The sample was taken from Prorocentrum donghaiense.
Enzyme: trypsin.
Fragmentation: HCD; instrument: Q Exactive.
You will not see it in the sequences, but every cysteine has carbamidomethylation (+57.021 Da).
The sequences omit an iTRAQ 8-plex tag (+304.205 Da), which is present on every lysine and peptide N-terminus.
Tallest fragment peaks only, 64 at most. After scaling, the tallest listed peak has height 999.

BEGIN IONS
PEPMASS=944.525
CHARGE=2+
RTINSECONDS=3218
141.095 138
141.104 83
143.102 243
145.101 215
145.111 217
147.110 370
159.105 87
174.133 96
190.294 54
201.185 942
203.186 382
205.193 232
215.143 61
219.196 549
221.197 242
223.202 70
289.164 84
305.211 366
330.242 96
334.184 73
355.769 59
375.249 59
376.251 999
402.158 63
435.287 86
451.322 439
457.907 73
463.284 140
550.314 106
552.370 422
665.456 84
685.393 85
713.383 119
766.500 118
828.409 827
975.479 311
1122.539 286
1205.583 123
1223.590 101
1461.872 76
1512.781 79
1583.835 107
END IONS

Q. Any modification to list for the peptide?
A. No reportable modification.

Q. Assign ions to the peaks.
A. y1 at 451.322; y2 at 552.370; y3 at 665.456; y4 at 766.500; y10 at 1512.781; b1 at 376.251; b2 at 463.284; b3 at 550.314; b4 at 713.383; b5 at 828.409; b6 at 975.479; b7 at 1122.539; b8 at 1223.590; b8-H2O at 1205.583; a2 at 435.287

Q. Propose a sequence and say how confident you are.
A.
1. ASSYDFFTITK (confidence 90%)

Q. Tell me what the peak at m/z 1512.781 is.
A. Identity of m/z 1512.781: y10 - the last 10 residues (SSYDFFTITK), charge 1+.

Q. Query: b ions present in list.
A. b1, b2, b3, b4, b5, b6, b7 and b8.